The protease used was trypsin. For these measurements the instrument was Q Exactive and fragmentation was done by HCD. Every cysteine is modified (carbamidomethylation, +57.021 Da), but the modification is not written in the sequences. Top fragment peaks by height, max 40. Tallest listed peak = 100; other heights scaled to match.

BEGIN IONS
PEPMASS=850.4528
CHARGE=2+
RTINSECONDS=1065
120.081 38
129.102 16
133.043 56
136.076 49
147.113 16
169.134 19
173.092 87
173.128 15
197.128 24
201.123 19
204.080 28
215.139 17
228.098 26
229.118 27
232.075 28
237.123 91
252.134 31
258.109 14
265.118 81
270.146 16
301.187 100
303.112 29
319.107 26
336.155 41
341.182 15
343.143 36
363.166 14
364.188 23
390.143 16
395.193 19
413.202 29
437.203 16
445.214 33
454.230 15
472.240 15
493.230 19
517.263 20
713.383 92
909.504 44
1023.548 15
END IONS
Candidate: TYVELANPVPVSEPGK, probability 99%
Mass error: +4.8 ppm | Matched intensity: 52% | Cleavages seen: 9 of 15 | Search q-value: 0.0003 | Observed mass: 1698.891 Da | Order taken from the database: T1-Y2, L5-A6, P8-V9, P10-V11, S12-E13, P14-G15
Assigned peaks: 129.102 [y1-H2O], 136.076 [imm Y], 147.113 [y1], 169.134 [internal-PV-CO], 197.128 [internal-PV], 201.123 [internal-VE-CO], 229.118 [internal-VE], 237.123 [a2], 265.118 [b2], 301.187 [y3], 364.188 [b3], 413.202 [y4-NH3], 493.230 [b4], 517.263 [y5], 713.383 [y7], 909.504 [y9], 1023.548 [y10]